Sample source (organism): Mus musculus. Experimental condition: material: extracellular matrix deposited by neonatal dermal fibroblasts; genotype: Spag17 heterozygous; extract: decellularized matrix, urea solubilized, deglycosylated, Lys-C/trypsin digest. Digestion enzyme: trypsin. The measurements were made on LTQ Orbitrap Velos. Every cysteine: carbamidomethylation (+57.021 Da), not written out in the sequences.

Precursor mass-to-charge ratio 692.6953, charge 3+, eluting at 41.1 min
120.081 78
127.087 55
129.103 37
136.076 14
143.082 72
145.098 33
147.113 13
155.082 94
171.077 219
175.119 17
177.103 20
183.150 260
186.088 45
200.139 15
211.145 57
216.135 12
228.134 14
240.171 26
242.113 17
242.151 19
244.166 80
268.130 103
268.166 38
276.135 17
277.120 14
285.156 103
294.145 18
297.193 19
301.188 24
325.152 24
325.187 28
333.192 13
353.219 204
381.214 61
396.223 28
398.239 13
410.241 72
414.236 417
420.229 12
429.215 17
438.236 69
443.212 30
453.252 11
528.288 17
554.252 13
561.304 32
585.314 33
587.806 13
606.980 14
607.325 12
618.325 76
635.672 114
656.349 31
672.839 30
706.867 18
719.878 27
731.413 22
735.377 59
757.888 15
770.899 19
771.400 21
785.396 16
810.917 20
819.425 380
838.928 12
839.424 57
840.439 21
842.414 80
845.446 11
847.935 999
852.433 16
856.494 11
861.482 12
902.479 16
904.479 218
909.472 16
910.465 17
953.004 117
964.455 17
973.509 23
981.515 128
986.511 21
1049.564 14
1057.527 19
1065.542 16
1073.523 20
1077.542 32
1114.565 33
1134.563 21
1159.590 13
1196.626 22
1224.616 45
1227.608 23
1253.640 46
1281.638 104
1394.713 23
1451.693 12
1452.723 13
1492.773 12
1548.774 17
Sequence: PTGPPGFPGAVGAKGEAGPQGAR (uncertain, 50%)
Neutral mass: 2075.064 Da
Peak labels:
175.12  y1 +R
528.29  y5
585.31  y6 +G
656.35  y7 +A
785.40  y8 +E
842.41  y9 +G
1548.77  b18
228.13  a3
120.08  imm. F